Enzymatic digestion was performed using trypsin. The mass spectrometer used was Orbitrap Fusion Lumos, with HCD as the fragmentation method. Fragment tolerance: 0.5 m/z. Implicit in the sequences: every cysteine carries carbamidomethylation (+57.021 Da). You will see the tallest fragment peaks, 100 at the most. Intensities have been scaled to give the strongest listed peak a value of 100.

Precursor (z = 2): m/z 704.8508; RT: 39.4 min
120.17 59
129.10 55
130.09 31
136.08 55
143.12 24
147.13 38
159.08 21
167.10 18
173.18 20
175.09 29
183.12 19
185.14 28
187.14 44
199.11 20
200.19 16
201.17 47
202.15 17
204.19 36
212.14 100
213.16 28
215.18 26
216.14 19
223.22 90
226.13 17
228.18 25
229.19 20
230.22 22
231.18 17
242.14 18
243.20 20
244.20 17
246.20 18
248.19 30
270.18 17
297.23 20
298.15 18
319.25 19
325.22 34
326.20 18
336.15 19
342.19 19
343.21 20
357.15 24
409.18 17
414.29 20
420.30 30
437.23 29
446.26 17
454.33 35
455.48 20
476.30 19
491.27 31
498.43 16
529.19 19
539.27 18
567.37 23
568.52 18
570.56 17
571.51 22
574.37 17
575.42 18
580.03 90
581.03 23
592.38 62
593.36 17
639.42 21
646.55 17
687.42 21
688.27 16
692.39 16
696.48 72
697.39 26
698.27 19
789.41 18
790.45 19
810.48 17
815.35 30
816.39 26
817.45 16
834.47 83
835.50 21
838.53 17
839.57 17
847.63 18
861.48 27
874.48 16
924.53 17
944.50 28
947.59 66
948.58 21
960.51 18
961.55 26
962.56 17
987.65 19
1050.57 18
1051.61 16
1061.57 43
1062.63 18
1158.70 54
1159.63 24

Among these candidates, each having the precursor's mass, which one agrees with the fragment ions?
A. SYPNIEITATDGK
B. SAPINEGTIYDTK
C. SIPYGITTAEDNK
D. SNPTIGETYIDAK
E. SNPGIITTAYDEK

The answer is A, SYPNIEITATDGK. The number of matched b and y ions is 13 for A, 4 for B, 5 for C, 6 for D and 3 for E.

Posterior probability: 99%
Peak identities: y1-H2O 129.10, imm Y 136.08, y1 147.13, y2-NH3 187.14, y2 204.19, a2 223.22, y3 319.25, y4 420.30, y5 491.27, y6-H2O 574.37, b5 575.42, y11++ 580.03, y6 592.38, y6 M+1 593.36, y7-H2O or b6-NH3 687.42, y8 834.47, y8 M+1 835.50, y9 947.59, y9 M+1 948.58, y10 1061.57, y10 M+1 1062.63, y11 1158.70, y11 M+1 1159.63